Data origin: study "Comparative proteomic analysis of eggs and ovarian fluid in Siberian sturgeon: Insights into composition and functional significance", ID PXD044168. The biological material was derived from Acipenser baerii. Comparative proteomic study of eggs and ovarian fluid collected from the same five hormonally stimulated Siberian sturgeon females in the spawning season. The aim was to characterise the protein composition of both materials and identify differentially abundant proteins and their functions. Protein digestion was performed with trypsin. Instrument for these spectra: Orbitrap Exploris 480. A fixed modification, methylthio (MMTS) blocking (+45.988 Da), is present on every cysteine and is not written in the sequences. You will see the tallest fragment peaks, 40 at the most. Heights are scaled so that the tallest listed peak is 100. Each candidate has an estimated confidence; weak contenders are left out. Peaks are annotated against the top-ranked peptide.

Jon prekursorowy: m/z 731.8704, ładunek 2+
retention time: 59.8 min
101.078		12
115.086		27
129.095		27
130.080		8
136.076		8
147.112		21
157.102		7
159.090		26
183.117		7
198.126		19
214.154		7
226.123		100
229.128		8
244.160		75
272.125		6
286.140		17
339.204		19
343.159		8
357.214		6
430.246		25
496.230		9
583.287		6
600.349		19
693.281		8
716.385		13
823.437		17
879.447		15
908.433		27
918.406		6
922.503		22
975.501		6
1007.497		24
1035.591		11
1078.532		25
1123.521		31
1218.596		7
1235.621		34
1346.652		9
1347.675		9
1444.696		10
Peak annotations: 147.11 (y1), 286.14 (b3), 496.23 (y4), 908.43 (y8), 1007.50 (y9), 1078.53 (y10)
Candidates, best first: {"LDGVAVGNQLSLCK": 0.90}
Chemical formula: C61H107N17O20S2 | Calculated monoisotopic mass: 1461.7320 Da | Bonds covered: 6 of 13 | Protein match: Cathepsin D-like (ctsd, A0AAD8CIK5) | Order taken from the database: L1-G3, G7-L10, S11-C13